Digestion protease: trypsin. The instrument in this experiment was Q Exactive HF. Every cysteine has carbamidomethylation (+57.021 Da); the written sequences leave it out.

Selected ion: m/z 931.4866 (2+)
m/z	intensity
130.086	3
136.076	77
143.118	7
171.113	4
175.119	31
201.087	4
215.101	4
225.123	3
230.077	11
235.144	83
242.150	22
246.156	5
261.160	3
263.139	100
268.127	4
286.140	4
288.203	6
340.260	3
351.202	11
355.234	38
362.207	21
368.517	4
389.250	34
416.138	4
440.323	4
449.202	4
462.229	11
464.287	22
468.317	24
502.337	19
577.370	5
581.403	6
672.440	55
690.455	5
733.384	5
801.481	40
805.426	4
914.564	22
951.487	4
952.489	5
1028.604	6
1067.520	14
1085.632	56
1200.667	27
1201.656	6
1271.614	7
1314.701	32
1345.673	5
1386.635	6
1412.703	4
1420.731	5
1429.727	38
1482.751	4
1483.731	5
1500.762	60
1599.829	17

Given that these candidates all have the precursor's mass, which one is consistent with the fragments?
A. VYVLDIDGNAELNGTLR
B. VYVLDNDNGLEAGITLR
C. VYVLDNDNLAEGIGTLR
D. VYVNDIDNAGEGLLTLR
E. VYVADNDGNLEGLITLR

E fits best. Totals of matched b and y ions: 7 for A, 8 for B, 7 for C, 10 for D and 16 for E.

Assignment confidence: high, 99%
Identified fragments: 175.119 [y1]; 288.203 [y2]; 389.250 [y3]; 502.337 [y4]; 672.440 [y6]; 801.481 [y7]; 914.564 [y8]; 1028.604 [y9]; 1085.632 [y10]; 1200.667 [y11]; 1314.701 [y12]; 1429.727 [y13]; 1500.762 [y14]; 1599.829 [y15]; 263.139 [b2]; 362.207 [b3]; 1412.703 [y13-NH3]; 1482.751 [y14-H2O]; 1483.731 [y14-NH3]; 235.144 [a2]; 143.118 [int(VA-CO)]; 171.113 [int(VA)]; 230.077 [int(DN)]; 286.140 [int(VAD)]; 416.138 [int(ADND)]; 449.202 [int(YVAD)]; 136.076 [imm(Y)]